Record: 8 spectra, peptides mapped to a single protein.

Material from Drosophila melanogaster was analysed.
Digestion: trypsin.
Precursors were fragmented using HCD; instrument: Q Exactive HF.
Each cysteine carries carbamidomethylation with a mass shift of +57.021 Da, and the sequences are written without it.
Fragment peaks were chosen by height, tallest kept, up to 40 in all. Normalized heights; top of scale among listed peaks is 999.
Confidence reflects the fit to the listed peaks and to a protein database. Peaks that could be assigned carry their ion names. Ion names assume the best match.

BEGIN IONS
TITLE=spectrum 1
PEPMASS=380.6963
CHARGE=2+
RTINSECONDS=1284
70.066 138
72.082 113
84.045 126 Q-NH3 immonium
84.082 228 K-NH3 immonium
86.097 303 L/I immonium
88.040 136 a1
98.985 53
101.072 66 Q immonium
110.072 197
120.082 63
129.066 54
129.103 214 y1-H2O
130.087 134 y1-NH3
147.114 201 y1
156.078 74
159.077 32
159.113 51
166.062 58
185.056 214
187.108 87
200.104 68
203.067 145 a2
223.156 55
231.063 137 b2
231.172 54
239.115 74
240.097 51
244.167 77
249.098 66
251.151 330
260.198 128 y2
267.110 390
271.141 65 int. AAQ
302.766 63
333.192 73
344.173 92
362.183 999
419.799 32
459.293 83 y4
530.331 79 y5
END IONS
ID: DDAAQLK
Probability: 0.95

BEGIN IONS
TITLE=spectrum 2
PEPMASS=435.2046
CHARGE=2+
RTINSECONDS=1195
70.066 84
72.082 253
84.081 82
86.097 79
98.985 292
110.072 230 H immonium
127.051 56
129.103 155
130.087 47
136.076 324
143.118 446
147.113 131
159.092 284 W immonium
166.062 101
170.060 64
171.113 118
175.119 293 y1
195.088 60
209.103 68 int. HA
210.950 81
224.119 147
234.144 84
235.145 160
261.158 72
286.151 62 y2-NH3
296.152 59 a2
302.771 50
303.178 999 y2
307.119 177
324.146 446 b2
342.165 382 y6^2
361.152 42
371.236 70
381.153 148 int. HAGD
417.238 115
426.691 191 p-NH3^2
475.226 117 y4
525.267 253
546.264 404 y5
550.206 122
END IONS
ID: WHAGDQR
Probability: 0.99

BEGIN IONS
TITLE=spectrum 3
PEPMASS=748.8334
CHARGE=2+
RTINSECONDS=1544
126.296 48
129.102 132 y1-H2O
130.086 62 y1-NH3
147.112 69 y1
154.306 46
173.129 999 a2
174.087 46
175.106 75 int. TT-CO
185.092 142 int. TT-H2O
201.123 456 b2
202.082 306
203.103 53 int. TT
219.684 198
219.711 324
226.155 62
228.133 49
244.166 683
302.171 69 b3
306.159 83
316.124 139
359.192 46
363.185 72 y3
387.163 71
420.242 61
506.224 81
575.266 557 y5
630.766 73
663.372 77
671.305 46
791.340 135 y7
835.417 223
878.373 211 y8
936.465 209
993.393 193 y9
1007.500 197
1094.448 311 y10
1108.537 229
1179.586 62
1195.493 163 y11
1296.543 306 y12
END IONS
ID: TVTTTDSSEPDSEK
Probability: 0.99

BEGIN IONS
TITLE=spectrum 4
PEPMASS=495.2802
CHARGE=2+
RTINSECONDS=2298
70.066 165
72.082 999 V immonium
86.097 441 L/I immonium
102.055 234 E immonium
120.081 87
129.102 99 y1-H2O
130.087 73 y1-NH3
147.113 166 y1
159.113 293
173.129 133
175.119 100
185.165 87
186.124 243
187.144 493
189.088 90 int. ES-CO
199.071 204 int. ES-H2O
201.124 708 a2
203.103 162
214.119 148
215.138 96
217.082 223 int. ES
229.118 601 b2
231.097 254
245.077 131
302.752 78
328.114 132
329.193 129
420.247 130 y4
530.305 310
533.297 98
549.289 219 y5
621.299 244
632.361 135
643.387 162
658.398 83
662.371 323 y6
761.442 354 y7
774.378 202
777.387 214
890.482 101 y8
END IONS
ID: VEVLESSVK
Probability: 0.99

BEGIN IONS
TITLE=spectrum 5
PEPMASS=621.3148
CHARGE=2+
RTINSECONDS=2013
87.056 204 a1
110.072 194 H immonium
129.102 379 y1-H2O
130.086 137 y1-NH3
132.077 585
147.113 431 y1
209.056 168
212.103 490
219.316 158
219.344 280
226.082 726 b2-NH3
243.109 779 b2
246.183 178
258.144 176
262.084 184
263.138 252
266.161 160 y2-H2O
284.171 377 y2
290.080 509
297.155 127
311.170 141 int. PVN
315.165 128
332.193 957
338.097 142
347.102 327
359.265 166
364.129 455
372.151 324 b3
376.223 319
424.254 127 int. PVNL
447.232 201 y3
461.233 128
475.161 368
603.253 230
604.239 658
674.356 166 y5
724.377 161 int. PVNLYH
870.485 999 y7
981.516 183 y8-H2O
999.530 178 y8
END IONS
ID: NQEPVNLYHK
Probability: 0.99

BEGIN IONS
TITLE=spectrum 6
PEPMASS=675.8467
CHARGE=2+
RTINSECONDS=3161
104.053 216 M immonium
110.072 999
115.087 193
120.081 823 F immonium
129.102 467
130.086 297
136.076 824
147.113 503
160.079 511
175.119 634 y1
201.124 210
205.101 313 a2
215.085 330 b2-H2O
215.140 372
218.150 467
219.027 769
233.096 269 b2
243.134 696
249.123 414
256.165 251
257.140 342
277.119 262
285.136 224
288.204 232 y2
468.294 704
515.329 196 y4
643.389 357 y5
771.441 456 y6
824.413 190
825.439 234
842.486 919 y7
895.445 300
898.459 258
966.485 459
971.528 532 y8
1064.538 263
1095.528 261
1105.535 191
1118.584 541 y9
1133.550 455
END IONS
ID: MTFEAQQNLLR
Probability: 0.99

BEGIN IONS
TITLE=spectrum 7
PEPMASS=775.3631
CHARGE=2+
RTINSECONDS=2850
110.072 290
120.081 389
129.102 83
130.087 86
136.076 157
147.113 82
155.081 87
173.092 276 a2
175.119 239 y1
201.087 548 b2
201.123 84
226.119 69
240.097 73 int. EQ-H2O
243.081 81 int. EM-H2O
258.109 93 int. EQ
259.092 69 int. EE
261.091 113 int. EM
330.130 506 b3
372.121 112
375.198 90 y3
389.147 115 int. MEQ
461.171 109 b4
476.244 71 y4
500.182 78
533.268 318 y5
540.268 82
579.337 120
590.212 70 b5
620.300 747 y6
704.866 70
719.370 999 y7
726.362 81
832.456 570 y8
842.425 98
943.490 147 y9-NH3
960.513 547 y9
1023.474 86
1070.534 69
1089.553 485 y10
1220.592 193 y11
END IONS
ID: AEEMEQIVSGTAER
Probability: 0.99

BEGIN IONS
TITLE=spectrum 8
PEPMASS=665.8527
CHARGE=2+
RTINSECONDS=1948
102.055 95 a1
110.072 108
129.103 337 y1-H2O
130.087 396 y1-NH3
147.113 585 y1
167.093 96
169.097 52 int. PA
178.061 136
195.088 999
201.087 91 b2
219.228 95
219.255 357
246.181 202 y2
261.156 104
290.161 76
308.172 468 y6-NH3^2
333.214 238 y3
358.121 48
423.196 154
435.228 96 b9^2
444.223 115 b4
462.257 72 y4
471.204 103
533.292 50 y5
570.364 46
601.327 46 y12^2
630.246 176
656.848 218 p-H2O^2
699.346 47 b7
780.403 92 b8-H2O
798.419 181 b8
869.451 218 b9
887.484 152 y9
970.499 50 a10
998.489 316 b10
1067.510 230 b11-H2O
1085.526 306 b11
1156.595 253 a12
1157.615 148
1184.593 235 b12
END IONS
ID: EASRPASVAESVK
Probability: 0.99

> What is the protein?
Microtubule-associated protein futsch (futsch, Q9W596).